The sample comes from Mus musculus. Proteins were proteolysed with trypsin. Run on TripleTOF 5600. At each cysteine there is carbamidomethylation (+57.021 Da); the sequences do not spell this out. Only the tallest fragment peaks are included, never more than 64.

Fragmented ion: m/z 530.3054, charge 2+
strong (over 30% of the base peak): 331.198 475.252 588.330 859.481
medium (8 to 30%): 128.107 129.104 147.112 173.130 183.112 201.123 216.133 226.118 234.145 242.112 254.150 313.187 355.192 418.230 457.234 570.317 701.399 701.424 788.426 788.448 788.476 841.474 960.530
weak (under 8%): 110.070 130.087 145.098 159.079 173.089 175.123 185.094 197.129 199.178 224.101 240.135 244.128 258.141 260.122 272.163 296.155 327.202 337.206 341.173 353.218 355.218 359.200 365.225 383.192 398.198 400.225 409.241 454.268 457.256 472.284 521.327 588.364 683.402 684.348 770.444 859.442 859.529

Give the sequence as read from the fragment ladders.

A neutral mass of 1058.596 Da follows from the precursor at m/z 530.3054 with charge 2+.

y series read C-terminus first; origin at water plus a proton (19.018):
y1 147.112: +128.094 = K
y2 234.145: +87.033 = S
y3 331.198: +97.053 = P
y4 418.230: +87.032 = S
y5 475.252: +57.022 = G
y6 588.330: +113.078 = L/I
y7 701.424: +113.094 = L/I
y8 788.448: +87.024 = S
y9 859.481: +71.033 = A
y10 960.530: +101.049 = T
Step from the last y ion to MH+: 99.07 = V

b-ion ladder, read starting at the N-terminus, from a single proton (1.007):
b2 201.123: +200.116 = possibly L/I + S, or T + V (order not shown)
b3 272.163: +71.040 = A
b5 472.284: +200.121 = possibly L/I + S, or T + V (order not shown)

The peptide matched here is VTASLLGSPSK; its mass is calculated as 1058.597 Da. The mass differences alone cannot distinguish L from I.

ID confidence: 0.99
Fragment assignments: 129.104: y1-H2O, 130.087: y1-NH3, 147.112: y1, 173.130: a2, 183.112: b2-H2O, 185.094: internal SP, 201.123: b2, 216.133: y2-H2O, 224.101: internal GSP-H2O, 234.145: y2, 242.112: internal GSP, 254.150: b3-H2O, 260.122: internal TAS, 272.163: b3, 313.187: y3-H2O, 331.198: y3, 400.225: y4-H2O, 418.230: y4, 454.268: b5-H2O, 457.234: y5-H2O, 472.284: b5, 475.252: y5, 570.317: y6-H2O, 588.330: y6, 683.402: y7-H2O, 701.424: y7, 770.444: y8-H2O, 788.448: y8, 841.474: y9-H2O, 859.481: y9, 960.530: y10